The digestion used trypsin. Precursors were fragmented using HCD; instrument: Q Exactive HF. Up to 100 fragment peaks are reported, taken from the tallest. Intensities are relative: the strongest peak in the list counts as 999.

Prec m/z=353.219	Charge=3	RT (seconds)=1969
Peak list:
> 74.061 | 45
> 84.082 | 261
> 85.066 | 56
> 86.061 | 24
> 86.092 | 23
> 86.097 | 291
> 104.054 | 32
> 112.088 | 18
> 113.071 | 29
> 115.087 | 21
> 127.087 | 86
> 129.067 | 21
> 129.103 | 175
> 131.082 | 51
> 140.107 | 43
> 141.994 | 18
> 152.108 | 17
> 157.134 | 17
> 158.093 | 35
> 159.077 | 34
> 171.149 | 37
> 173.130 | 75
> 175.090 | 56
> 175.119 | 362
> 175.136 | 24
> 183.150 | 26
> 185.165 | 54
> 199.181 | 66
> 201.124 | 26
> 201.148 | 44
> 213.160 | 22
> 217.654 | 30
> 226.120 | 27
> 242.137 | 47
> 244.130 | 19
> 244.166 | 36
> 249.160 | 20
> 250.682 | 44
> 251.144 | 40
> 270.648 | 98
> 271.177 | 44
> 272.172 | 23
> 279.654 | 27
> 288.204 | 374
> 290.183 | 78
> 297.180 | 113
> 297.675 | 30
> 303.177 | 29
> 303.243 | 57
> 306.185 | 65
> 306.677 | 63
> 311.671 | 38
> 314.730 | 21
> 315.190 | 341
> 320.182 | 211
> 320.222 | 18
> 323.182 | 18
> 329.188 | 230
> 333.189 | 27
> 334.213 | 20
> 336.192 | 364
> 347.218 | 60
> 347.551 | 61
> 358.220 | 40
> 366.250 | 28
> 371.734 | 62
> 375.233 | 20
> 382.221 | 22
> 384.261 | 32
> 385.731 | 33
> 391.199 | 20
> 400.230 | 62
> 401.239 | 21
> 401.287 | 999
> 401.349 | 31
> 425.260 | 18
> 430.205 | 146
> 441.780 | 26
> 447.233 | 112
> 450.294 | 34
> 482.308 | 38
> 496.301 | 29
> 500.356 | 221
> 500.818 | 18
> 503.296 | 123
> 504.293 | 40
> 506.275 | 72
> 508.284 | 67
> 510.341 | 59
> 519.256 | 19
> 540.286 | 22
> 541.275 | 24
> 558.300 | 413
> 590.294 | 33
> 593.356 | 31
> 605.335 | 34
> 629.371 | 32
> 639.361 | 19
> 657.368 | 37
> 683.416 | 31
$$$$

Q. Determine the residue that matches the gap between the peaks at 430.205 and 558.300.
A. A residue mass of 128.095, that of lysine (K), matches the observed gap of 128.095.

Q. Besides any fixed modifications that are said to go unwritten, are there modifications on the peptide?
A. No, none to report.

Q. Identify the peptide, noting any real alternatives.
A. GTRDKVLIR (99%)

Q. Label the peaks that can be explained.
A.
| m/z | ion |
|---|---|
| 175.12 | y1 +R |
| 288.20 | y2 +I |
| 401.29 | y3 +L |
| 201.15 | y3++ |
| 500.36 | y4 +V |
| 250.68 | y4++ |
| 314.73 | y5++ +K |
| 450.29 | y7++ +RD |
| 500.82 | y8++ +T |
| 334.21 | y8+++ |
| 159.08 | b2 +GT |
| 158.09 | b3++ +R |
| 430.21 | b4 +D |
| 558.30 | b5 +K |
| 279.65 | b5++ |
| 657.37 | b6 +V |
| 329.19 | b6++ |
| 385.73 | b7++ +L |
| 271.18 | y2-NH3 |
| 384.26 | y3-NH3 |
| 441.78 | y7-NH3++ |
| 540.29 | b5-H2O |
| 541.28 | b5-NH3 |
| 270.65 | b5-H2O++ |
| 639.36 | b6-H2O |
| 320.18 | b6-H2O++ |
| 131.08 | a2 |
| 629.37 | a6 |
| 347.22 | parent-H2O+++ |
| 185.17 | int VL-CO |
| 213.16 | int VL |
| 244.13 | int DK |
| 400.23 | int RDK |
| 74.06 | imm. T |
| 84.08 | imm. K-NH3 |
| 86.10 | imm. L/I |
| 112.09 | imm. R-NH3 |
| 347.55 | parent-H2O+++ isotope |